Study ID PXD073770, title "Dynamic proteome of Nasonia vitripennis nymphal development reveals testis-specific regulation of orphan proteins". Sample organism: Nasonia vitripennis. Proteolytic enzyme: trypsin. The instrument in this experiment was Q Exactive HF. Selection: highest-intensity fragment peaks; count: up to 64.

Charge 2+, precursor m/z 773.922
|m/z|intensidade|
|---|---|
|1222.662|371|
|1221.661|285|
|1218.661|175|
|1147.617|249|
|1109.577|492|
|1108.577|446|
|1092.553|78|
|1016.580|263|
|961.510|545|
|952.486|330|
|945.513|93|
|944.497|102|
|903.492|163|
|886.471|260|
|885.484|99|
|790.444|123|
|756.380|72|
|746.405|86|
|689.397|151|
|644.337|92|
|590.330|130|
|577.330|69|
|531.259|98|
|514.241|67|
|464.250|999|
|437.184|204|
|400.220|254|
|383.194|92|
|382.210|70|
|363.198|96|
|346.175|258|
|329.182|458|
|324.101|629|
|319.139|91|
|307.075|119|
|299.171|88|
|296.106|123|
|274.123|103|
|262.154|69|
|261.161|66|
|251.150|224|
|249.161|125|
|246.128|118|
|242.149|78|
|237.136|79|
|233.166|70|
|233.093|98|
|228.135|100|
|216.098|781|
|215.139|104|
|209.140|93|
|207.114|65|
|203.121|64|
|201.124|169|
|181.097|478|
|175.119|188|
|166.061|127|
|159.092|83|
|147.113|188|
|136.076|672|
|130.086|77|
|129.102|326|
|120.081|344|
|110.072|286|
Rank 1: TNLAMLQPTLPGYK
Certainty: 0.99
Formula: C70H115N17O20S | Calculated mass: 1545.8225 Da | Backbone bonds with an ion: 8 of 13 | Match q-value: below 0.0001 | From protein: Phosphoenolpyruvate carboxykinase [GTP] (100115526, A0A7M7G288) | Residues: 395-408 | Species: Nasonia vitripennis | Neutral mass: 1545.829 Da | Residues whose order the peaks leave open: T1-N2, Q7-T9, P11-Y13
Peaks accounted for: 129.10 = y1-H2O, 130.09 = y1-NH3, 136.08 = imm(Y), 147.11 = y1, 215.14 = internal-TL, 216.10 = b2, 228.14 = internal-NL, 242.15 = internal-LQ, 299.17 = internal-NLA, 329.18 = b3, 382.21 = b4-H2O, 383.19 = b4-NH3, 400.22 = b4, 464.25 = y4, 531.26 = b5, 577.33 = y5, 644.34 = b6, 885.48 = y8-H2O, 886.47 = y8-NH3, 903.49 = y8, 952.49 = b9-H2O, 1016.58 = y9, 1147.62 = y10, 1218.66 = y11